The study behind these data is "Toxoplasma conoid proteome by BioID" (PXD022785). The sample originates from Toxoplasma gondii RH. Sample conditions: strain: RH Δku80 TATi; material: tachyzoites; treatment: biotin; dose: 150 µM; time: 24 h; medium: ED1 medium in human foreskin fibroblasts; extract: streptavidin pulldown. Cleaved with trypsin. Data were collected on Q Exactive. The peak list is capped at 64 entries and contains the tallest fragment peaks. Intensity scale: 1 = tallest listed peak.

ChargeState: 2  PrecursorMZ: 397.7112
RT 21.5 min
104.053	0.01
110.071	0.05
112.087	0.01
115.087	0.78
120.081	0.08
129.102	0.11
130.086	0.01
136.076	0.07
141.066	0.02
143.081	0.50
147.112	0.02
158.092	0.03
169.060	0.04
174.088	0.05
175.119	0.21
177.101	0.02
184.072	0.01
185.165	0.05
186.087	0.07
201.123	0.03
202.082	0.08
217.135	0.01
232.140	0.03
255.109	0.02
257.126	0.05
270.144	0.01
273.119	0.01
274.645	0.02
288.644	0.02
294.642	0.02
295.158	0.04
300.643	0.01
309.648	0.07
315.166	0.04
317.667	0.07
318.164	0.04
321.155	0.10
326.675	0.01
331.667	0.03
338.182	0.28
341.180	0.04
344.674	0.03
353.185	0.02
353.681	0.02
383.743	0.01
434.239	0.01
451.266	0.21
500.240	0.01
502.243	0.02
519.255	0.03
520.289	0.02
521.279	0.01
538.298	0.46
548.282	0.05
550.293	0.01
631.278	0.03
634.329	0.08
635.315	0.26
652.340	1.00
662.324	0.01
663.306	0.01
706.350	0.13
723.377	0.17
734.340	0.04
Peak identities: 112.09 is R-NH3 immonium, 115.09 is a2, 136.08 is Y immonium, 143.08 is b2, 158.09 is y1-NH3, 174.09 is int(NS-CO), 175.12 is y1, 184.07 is int(NS-H2O), 186.09 is int(AN), 201.12 is int(SL), 202.08 is int(NS), 255.11 is int(ANS-H2O), 257.13 is b3, 273.12 is int(ANS), 315.17 is int(NSL), 317.67 is y5-H2O^2, 318.16 is y5-NH3^2, 321.16 is y2-NH3, 326.68 is y5^2, 338.18 is y2, 353.19 is y6-H2O^2, 353.68 is y6-NH3^2, 434.24 is y3-NH3, 451.27 is y3, 520.29 is y4-H2O, 538.30 is y4, 634.33 is y5-H2O, 635.32 is y5-NH3, 652.34 is y5, 706.35 is y6-NH3, 723.38 is y6
ID: AANSLYR
Conf.: high, 99%
PTMs: none; Precursor mass error: -0.5 ppm; Explained intensity: 83%; Bonds covered: 6 of 6; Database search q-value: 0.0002; Protein match: Inner membrane complex protein 20 (BN1205_019390, B9Q6D5); Protein positions: 98-104; Measured neutral mass: 793.408 Da